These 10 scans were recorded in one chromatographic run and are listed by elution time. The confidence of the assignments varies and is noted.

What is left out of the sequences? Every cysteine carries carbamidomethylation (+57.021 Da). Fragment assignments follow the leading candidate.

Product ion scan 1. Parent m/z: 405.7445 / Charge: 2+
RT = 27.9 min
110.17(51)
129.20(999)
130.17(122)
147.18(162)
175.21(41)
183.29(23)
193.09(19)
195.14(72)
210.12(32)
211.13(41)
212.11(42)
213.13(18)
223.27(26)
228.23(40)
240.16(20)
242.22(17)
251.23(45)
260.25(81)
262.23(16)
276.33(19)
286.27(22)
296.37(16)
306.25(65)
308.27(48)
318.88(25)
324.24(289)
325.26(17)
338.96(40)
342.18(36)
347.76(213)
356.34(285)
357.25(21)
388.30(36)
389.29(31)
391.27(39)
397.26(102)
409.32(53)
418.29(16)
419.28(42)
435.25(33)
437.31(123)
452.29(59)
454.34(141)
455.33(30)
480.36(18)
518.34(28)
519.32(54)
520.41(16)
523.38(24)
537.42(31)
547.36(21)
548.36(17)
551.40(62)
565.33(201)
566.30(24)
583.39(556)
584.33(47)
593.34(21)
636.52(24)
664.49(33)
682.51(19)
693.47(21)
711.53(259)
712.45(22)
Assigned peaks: 129.20 (y1-H2O), 583.39 (y5), 356.34 (y6++), 711.53 (y6), 565.33 (y5-H2O), 147.18 (y1), 454.34 (y4), 437.31 (y4-NH3), 260.25 (y2), 551.40 (b5), 110.17 (Imm-H), 584.33 (y5 iso1), 211.13 (b2-NH3), 228.23 (b2), 664.49 (b6), 210.12 (b2-H2O), 455.33 (y4 iso1), 523.38 (a5), 712.45 (y6 iso1), 693.47 (y6-H2O)
Plausible peptides:
* VKEGHIK (good, 95%)
Modifications: none
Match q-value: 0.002
Protein's organism: Salmonella phage

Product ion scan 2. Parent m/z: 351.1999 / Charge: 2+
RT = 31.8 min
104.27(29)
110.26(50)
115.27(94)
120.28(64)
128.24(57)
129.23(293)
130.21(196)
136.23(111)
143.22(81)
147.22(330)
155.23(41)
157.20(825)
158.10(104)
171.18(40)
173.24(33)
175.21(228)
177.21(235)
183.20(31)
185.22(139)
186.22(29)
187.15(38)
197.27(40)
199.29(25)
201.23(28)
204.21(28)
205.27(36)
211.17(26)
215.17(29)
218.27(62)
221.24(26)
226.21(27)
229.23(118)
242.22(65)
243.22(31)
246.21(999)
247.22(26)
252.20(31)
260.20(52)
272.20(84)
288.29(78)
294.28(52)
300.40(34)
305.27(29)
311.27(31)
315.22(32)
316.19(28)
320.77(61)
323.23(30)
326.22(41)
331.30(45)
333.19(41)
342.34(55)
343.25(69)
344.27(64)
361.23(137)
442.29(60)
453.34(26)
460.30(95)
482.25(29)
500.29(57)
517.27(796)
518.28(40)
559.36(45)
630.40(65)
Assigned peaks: 246.21 (y2), 157.20 (a2), 517.27 (y5), 175.21 (y1), 185.22 (b2), 361.23 (y3), 229.23 (y2-NH3), 460.30 (y4), 343.25 (y3-H2O), 630.40 (y6), 242.22 (b3), 442.29 (y4-H2O), 500.29 (y5-NH3), 518.28 (y5 iso1), 323.23 (b4-H2O)
Plausible peptides:
* ALGVDAR (good, 95%)
Modifications: none
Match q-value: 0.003

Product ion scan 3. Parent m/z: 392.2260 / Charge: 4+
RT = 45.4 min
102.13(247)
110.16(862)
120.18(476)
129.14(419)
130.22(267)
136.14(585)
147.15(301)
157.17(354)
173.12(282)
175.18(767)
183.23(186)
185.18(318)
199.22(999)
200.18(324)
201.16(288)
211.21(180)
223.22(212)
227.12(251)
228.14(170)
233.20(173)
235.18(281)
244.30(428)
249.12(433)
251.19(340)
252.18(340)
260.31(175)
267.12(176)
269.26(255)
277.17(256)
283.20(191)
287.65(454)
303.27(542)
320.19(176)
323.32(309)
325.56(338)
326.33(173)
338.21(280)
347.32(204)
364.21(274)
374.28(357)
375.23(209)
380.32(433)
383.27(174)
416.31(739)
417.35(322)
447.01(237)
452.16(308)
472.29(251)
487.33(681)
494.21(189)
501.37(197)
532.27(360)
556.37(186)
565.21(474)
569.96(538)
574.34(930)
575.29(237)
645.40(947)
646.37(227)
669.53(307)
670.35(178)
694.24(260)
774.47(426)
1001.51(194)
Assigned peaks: nothing assigned
Plausible peptides: unknown

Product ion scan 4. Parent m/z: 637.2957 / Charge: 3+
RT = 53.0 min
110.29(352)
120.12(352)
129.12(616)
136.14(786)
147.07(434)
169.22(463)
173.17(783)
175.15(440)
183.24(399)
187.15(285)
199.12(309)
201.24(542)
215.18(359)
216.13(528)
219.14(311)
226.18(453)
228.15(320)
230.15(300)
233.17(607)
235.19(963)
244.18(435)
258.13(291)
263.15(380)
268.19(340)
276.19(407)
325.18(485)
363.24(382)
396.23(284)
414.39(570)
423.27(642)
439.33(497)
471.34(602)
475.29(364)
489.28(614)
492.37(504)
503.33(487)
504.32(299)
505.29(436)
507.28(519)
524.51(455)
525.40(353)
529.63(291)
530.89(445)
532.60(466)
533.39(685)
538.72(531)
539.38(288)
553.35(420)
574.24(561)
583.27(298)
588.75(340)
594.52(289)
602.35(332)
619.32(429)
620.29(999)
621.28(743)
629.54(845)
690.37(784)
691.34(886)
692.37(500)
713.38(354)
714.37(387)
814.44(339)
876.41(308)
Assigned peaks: 620.29 (y5), 691.34 (y6 or b6), 503.33 (y9++), 175.15 (y1), 276.19 (y2), 363.24 (y3), 475.29 (b4), 258.13 (y2-H2O)
Plausible peptides:
* VNNM(ox)TDLTAQDAAWSTR (fair, 70%)
* something else (speculative, 30%)

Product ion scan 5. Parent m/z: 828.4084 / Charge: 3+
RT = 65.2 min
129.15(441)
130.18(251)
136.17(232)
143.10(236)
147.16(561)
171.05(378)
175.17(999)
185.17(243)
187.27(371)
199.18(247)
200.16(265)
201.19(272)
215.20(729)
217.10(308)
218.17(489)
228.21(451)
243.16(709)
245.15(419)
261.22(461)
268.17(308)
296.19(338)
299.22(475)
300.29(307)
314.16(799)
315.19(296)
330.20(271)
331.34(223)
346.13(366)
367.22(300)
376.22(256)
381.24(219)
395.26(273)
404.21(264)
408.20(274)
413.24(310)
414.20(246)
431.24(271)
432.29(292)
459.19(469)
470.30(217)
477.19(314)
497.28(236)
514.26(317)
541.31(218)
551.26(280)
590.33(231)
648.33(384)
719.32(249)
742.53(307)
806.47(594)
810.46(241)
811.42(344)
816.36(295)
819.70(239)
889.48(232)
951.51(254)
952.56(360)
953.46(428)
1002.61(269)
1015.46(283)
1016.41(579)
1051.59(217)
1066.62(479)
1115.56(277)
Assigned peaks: nothing assigned
Plausible peptides: unidentified

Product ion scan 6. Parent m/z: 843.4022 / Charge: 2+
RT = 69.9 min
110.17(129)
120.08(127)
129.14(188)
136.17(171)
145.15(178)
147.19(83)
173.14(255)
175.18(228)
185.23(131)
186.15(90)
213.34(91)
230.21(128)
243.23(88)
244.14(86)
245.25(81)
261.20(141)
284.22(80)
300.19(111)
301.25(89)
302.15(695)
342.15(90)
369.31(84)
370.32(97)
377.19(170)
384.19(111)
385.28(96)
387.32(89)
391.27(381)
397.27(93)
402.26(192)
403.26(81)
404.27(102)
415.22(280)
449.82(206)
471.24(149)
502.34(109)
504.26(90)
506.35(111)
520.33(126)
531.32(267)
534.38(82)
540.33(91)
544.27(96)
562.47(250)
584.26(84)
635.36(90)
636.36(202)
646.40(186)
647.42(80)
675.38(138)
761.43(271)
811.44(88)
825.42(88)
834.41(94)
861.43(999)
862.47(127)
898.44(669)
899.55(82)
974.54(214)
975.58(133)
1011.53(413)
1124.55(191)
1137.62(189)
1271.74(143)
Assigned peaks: 302.15 (b3), 898.44 (y7), 1011.53 (y8), 415.22 (b4), 761.43 (y6), 531.32 (y4), 173.14 (b2), 175.18 (y1), 449.82 (y7++), 636.36 (y10++), 1124.55 (y9), 1137.62 (b10-H2O), 646.40 (y5), 145.15 (a2), 1271.74 (y10), 675.38 (b6), 110.17 (Imm-H), 120.08 (Imm-F), 506.35 (y8++), 544.27 (b5-H2O), 834.41 (parent-H2O++), 397.27 (b4-H2O), 387.32 (a4), 899.55 (y7 iso1), 534.38 (a5), 284.22 (b3-H2O)
Plausible peptides:
* DGEIFLLHDDNLER (good, 90%)
Modifications: none

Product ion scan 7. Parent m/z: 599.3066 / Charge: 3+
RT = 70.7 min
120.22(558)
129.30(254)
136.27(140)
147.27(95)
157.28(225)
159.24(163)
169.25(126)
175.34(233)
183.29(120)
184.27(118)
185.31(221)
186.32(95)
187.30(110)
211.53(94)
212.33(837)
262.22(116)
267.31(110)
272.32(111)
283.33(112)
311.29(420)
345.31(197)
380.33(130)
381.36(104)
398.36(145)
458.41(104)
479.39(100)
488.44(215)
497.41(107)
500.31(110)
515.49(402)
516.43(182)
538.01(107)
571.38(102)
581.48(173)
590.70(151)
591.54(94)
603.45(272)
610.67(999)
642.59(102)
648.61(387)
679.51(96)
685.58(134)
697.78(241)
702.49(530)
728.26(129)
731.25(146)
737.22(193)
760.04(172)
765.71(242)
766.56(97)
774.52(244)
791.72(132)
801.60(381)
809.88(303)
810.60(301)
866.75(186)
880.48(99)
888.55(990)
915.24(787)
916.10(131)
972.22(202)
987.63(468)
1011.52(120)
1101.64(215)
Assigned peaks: nothing assigned
Plausible peptides: unidentified

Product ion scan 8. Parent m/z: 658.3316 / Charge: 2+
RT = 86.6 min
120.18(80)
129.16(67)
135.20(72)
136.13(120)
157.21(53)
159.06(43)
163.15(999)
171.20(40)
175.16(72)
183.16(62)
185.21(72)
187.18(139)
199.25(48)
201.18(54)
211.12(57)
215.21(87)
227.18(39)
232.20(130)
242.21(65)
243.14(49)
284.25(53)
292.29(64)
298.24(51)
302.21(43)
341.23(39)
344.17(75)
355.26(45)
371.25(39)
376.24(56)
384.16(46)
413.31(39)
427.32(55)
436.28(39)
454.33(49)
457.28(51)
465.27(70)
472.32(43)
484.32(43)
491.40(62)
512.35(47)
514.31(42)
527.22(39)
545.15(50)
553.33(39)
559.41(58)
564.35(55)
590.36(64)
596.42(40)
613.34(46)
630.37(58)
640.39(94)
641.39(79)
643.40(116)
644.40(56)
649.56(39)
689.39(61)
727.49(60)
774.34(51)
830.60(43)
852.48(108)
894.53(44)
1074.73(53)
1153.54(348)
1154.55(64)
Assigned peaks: nothing assigned
Plausible peptides: none found

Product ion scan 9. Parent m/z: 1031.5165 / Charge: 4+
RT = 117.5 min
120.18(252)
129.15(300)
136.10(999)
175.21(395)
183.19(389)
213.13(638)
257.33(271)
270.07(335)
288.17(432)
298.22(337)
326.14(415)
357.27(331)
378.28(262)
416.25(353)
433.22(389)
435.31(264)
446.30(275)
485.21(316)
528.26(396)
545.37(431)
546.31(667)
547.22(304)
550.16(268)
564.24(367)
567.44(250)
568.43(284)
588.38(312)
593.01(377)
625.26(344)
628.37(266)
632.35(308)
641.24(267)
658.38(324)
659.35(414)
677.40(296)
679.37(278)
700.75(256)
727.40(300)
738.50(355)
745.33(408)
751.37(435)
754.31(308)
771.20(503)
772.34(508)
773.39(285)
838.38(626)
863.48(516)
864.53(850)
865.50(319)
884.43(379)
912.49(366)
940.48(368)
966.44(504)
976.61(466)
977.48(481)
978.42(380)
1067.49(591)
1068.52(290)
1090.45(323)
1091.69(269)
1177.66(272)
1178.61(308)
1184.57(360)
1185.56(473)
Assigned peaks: nothing assigned
Plausible peptides: unknown

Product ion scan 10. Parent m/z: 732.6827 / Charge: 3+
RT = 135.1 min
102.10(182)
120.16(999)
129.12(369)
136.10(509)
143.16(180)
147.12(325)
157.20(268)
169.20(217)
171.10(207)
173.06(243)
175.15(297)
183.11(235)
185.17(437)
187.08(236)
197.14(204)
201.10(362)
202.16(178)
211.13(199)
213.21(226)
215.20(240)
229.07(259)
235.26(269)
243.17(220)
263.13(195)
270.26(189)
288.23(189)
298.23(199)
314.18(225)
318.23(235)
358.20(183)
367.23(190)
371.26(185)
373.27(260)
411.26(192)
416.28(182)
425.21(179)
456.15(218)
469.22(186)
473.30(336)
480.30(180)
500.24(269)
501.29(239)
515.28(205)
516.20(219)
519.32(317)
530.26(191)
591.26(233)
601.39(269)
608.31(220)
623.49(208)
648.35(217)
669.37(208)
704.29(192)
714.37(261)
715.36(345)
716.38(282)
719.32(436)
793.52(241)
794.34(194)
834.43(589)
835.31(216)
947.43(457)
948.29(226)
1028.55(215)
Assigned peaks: nothing assigned
Plausible peptides: unknown

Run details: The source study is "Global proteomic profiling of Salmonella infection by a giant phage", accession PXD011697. The origin of the sample is Salmonella phage SPN3US. Experimental condition: material: cells; medium: M9CA medium with glucose. Digestion enzyme: trypsin. Instrument used: Orbitrap Fusion Lumos. Low-resolution MS/MS; allow 0.5 m/z on fragment masses.